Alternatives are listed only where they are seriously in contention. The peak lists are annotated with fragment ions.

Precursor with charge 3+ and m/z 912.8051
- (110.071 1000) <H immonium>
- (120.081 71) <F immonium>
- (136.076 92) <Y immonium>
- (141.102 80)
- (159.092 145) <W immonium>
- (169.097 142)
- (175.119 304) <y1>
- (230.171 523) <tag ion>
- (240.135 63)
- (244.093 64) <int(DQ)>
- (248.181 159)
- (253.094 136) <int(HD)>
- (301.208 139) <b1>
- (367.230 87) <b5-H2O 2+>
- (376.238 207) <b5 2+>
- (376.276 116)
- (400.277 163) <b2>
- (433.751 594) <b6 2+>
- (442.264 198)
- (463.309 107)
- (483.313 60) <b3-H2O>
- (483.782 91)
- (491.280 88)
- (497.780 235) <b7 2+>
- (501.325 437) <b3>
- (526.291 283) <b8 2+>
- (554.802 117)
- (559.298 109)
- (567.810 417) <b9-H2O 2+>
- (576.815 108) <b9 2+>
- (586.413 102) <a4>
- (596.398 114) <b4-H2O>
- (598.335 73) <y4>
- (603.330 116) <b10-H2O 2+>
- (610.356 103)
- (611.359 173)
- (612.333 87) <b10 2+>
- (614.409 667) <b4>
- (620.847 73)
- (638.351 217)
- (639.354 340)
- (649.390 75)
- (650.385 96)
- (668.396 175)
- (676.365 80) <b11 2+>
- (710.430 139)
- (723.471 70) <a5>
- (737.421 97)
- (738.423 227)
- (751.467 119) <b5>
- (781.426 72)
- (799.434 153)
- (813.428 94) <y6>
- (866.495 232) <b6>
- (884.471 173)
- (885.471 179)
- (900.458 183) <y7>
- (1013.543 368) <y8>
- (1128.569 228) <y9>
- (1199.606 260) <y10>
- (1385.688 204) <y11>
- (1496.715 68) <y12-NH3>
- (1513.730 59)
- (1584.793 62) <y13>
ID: [TMT6plex]-AVTLHDQGTAQWADLSSQFYLR (99%)
Error: +2.4 ppm
Backbone bonds with an ion: 18 of 21
Protein: Ubiquitin-like modifier-activating enzyme 1 (UBA1, P22314)
Residues: 98-119
Organism: Homo sapiens
Neutral mass: 2735.393 Da
Order not shown by the fragments: S17-Q18, F19-L21

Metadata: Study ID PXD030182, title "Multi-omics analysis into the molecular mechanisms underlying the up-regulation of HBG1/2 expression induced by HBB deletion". Sample origin: Homo sapiens. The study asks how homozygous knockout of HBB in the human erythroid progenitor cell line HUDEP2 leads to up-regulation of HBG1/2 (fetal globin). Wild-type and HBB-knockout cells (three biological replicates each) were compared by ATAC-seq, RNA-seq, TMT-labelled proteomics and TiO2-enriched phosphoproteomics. The sample: strain: HUDEP2; material: cells; mixed conditions: wild type and HBB knockout. The digestion used trypsin. For these measurements the instrument was LTQ Orbitrap and fragmentation was done by HCD.